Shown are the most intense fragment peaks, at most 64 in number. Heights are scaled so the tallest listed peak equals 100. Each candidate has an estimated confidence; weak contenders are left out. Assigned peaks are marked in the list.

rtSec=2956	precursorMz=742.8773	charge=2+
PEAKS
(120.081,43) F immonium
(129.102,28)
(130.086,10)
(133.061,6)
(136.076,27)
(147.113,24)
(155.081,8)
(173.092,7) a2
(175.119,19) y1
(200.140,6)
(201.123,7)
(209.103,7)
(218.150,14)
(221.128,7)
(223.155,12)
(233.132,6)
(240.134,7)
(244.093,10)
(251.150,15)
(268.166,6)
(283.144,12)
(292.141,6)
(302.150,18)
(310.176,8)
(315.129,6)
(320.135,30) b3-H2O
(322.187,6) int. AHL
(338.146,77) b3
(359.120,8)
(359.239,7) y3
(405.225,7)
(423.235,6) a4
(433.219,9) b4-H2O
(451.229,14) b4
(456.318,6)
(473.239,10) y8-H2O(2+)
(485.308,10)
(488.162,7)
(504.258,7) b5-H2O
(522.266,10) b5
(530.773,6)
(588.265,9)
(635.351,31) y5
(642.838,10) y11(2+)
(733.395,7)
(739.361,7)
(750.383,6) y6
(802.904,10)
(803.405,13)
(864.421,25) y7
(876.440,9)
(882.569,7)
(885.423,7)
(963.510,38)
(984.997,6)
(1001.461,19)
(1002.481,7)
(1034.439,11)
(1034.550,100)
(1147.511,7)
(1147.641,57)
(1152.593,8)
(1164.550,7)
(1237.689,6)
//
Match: EAHLAVNDFELAR
Est. probability: 99%
Other contenders: n/a
Monoisotopic mass: 1483.7419 Da
Matched intensity: 34%
Source protein: Peptidyl-prolyl cis-trans isomerase FKBP4 (FKBP4, Q02790)
Protein's organism: Homo sapiens
Observed mass: 1483.740 Da
Order taken from the database: E1-A2, F9-E10, L11-A12

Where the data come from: Organism(s): Homo sapiens. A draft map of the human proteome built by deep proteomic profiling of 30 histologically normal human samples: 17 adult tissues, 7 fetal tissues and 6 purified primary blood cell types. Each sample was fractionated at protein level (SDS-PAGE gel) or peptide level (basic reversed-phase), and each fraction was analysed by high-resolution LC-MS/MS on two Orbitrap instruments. Recorded for this sample: clinical group: histologically normal; time: fetal; material: gut; extract: basic reversed-phase peptide fractionation; method: basic reversed-phase fractionation, LTQ Orbitrap Elite; fraction: 03. Fragment ions were generated by HCD.